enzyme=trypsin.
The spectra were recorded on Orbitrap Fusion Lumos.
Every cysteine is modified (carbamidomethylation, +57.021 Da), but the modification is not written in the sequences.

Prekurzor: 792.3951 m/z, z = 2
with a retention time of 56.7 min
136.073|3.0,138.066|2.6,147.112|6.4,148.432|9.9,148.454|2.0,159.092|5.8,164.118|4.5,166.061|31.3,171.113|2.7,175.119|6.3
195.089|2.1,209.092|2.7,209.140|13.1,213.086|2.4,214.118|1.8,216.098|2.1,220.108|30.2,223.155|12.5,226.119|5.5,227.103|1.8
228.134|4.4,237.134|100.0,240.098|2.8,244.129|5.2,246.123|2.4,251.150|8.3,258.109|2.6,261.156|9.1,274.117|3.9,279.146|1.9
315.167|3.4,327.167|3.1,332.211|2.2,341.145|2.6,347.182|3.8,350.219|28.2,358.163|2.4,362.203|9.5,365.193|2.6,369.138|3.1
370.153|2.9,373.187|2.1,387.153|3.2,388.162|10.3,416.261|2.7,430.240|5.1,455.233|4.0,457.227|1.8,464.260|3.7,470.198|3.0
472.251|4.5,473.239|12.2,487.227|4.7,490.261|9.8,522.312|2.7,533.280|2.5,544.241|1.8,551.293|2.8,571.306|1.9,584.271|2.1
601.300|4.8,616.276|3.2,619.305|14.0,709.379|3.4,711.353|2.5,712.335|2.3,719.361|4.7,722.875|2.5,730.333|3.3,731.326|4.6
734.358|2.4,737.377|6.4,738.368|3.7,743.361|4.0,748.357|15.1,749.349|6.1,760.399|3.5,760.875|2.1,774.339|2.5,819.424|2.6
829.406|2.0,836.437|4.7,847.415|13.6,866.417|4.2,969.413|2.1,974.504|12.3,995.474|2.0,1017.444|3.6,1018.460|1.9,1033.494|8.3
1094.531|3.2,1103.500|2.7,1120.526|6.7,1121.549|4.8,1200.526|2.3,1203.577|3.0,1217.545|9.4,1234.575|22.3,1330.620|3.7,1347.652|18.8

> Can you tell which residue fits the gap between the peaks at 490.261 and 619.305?
Measured gap 129.044 versus residue mass 129.043: a match to glutamate (E).

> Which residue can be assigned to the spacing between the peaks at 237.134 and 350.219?
The separation is 113.085, consistent with leucine or isoleucine (L/I) at residue mass 113.084.

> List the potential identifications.
* VHINSWVEEQTNK, probability 0.99

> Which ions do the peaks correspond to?
147.112 [y1], 159.092 [W immonium], 209.140 [a2], 216.098 [int TN], 223.155 [int HI-CO], 228.134 [int IN], 237.134 [b2], 240.098 [int EQ-H2O], 244.129 [y2-NH3], 246.123 [int SW-CO], 251.150 [int HI], 258.109 [int EQ], 261.156 [y2], 274.117 [int SW], 315.167 [int INS], 332.211 [b3-H2O], 350.219 [b3], 358.163 [int VEE], 362.203 [y3], 365.193 [int HIN], 369.138 [int EEQ-H2O], 370.153 [int NSW-H2O], 373.187 [int SWV], 387.153 [int EEQ], 388.162 [int NSW], 464.260 [b4], 472.251 [y4-H2O], 473.239 [y4-NH3], 487.227 [int NSWV], 490.261 [y4], 533.280 [b5-H2O], 544.241 [int WVEE], 551.293 [b5], 601.300 [y5-H2O], 619.305 [y5], 709.379 [a6], 719.361 [b6-H2O], 730.333 [y6-H2O], 731.326 [y6-NH3], 737.377 [b6], 829.406 [y7-H2O], 836.437 [b7], 847.415 [y7], 1033.494 [y8], 1094.531 [b9], 1103.500 [y9-NH3], 1120.526 [y9], 1217.545 [y10-NH3], 1234.575 [y10], 1330.620 [y11-NH3], 1347.652 [y11]

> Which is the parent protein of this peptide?
Serpin domain-containing protein (g.33795, A0A1B6FEJ6, Cuerna arida), residues 178 to 190; the same sequence is also encoded elsewhere (other genes: 1).

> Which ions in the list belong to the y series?
y1, y2, y3, y4, y5, y7, y8, y9, y10 and y11.